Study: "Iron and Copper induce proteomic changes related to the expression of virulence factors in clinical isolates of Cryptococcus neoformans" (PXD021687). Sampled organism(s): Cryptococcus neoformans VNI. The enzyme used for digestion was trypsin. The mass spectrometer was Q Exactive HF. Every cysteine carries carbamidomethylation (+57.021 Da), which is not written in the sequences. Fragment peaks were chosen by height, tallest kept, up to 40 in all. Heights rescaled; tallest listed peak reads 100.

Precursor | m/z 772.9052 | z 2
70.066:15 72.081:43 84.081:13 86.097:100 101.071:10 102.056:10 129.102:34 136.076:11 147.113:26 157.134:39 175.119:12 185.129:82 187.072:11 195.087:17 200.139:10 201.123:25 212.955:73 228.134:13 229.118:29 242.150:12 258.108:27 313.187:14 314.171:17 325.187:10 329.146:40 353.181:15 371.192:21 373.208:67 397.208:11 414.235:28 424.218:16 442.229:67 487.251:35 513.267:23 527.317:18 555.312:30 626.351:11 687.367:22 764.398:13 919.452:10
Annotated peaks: 70.066 (imm. P); 84.081 (imm. K-NH3); 86.097 (imm. L/I); 102.056 (imm. E); 129.102 (y1-H2O+); 147.113 (y1+); 157.134 (a2+); 185.129 (b2+); 187.072 (int(EG)); 200.139 (int(IN-CO)); 201.123 (int(SI)); 228.134 (int(IN)); 242.150 (int(GAL)); 258.108 (int(AEG)); 313.187 (int(GALA)); 314.171 (b3+); 325.187 (int(INP)); 329.146 (int(AEGA)); 353.181 (b4-H2O+); 371.192 (b4+); 373.208 (y3+); 414.235 (a5+); 424.218 (b5-H2O+); 442.229 (b5+); 487.251 (y4+); 527.317 (a6+); 555.312 (b6+); 626.351 (b7+); 687.367 (y6+); 919.452 (y8+)
Rank 1: IAEGALATMSINPEK (0.99)
Modifications: none | Elemental formula: C66H113N17O23S | Share of listed intensity explained: 78% | Bonds covered: 10 of 14 | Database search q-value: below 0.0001 | Protein: Argininosuccinate lyase (CNAG_02825, J9VHI3) | Position in protein: 350-364 | Measured neutral mass: 1543.796 Da | Stretches of unproven order: I1-A2, T8-M9, S10-I11, P13-E14